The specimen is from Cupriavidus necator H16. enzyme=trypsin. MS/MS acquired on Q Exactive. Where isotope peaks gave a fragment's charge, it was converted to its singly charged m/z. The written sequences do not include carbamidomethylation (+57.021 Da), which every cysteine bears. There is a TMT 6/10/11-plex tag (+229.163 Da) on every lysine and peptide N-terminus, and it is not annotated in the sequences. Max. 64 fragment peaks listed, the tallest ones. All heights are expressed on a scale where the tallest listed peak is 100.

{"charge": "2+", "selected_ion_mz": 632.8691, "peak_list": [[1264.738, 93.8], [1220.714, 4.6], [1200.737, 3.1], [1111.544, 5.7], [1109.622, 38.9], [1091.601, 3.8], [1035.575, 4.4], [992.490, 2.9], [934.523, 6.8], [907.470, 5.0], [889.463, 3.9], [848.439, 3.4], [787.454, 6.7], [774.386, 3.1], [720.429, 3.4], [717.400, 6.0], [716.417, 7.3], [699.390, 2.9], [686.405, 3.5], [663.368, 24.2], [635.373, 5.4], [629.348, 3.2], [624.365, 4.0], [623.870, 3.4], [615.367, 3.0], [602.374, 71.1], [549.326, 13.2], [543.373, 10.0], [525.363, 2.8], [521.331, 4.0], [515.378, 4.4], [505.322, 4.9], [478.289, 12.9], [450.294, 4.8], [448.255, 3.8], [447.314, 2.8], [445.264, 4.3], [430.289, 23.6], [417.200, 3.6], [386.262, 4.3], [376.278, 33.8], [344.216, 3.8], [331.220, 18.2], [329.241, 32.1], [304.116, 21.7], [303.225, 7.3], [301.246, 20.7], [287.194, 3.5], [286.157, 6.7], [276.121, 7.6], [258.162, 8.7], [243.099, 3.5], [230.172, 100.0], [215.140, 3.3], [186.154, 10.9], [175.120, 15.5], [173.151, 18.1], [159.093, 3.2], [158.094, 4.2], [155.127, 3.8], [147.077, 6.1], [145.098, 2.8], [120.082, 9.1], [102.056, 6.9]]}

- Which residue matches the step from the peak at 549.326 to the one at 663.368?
  A difference of 114.042 is observed; it matches asparagine (N), residue mass 114.043.

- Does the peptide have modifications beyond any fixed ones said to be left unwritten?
  No.

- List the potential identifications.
  - TFANPEK	0.99

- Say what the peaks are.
  cleaved tag = 230.172; prec = 1264.738; y3 = 602.374; y1 = 376.278; b4 = 663.368; b1 = 331.220; b3 = 549.326; b2 = 478.289; immonium F = 120.082; y4 = 716.417; a1 = 303.225; immonium E = 102.056; y6 = 934.523; y5 = 787.454; a4 = 635.373; y2 = 505.322; a2 = 450.294; a3 = 521.331; b6 = 889.463; prec-H2O²⁺ = 623.870; y4-NH3 = 699.390

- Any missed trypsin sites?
  Missed sites: 0.

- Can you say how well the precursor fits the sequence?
  Theoretical m/z 632.8687; mass error +0.6 ppm.

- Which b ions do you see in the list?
  b1, b2, b3, b4 and b6.

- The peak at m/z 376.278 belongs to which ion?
  Assignment for m/z 376.278: y1, i.e. the last residue (K), charge 1+.